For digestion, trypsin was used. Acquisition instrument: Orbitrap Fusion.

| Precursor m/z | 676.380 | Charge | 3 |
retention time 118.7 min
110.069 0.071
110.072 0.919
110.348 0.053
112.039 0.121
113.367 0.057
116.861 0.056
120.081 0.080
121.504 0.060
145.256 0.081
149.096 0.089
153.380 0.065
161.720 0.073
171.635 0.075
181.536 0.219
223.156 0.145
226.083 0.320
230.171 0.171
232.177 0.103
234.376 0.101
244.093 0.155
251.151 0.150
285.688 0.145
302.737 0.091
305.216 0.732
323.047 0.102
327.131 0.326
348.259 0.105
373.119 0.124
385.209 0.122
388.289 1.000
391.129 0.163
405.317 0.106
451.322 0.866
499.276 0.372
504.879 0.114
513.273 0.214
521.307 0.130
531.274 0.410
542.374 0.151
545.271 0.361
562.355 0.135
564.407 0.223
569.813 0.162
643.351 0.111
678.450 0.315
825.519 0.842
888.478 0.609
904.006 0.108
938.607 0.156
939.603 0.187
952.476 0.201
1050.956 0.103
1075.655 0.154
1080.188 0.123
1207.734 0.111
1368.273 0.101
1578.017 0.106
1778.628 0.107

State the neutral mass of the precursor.
Take the m/z, subtract 1.00728, multiply what remains by 3, and you get 2026.118 Da.

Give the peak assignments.
110.072: imm H, 120.081: imm F, 226.083: b2-H2O, 244.093: b2, 305.216: whole tag, 327.131: b3-CH4SO, 373.119: b3-H2O, 391.129: b3, 451.322: y1, 545.271: b6++, 564.407: y2, 678.450: y3, 825.519: y4, 888.478: b5-CH4SO, 938.607: y5, 952.476: b5, 1075.655: y6

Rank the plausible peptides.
{"(ac)-SNM(ox)EK(tmtpro)HLFNLK(tmtpro)": 0.99}